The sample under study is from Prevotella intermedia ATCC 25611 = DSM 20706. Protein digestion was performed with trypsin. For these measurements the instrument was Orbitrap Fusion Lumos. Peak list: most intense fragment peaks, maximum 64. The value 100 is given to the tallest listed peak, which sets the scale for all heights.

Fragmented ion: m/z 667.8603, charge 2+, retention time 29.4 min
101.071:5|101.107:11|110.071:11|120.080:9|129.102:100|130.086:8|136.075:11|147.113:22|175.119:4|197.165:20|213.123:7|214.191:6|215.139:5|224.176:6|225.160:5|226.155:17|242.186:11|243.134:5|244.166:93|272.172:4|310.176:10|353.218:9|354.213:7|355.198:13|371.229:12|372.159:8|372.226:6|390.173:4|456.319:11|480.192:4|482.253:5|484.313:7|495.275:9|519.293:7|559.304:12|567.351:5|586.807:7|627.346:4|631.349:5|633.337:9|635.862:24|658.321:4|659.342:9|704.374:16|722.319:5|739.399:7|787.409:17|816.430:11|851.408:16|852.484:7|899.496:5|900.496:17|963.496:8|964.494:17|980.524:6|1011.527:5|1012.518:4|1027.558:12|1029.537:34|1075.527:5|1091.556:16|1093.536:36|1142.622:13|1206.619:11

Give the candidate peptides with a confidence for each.
KIEIM[Oxidation]ANFQPK (prob. 0.99)

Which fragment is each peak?
y1 147.11 | y2 244.17 | y3 372.23 | y4 519.29 | y5 633.34 | y6 704.37 | y7 851.41 | y8 964.49 | y9 1093.54 | y10 1206.62 | b2 242.19 | b3 371.23 | b4 484.31 | b5 631.35 | b7 816.43 | b8 963.50 | b8++ 482.25 | b9 1091.56 | y1-H2O 129.10 | y1-NH3 130.09 | y2-H2O 226.16 | y3-H2O 354.21 | y3-NH3 355.20 | y7-CH4SO 787.41 | y8-CH4SO 900.50 | y9-CH4SO 1029.54 | y9-H2O 1075.53 | y10-CH4SO 1142.62 | b2-H2O 224.18 | b2-NH3 225.16 | b3-H2O 353.22 | b5-CH4SO 567.35 | b8-CH4SO 899.50 | b9-CH4SO 1027.56 | a1 101.11 | a2 214.19 | a4 456.32 | prec-CH4SO++ 635.86 | prec-NH3++ 659.34 | int IE-CO 215.14 | int IE 243.13 | int EIM[Oxidation]-H2O 372.16 | int EIM[Oxidation] 390.17 | int M[Oxidation]ANF 480.19 | immonium Q 101.07 | immonium F 120.08

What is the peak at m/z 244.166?
That's y2 at m/z 244.166, in other words the last 2 residues (PK), charge 1+.

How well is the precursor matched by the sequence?
Calculation gives m/z 667.8605, hence an error of -0.3 ppm.

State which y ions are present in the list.
y1, y2, y3, y4, y5, y6, y7, y8, y9 and y10.

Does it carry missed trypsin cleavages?
Missed cleavage count: 1; located after K1.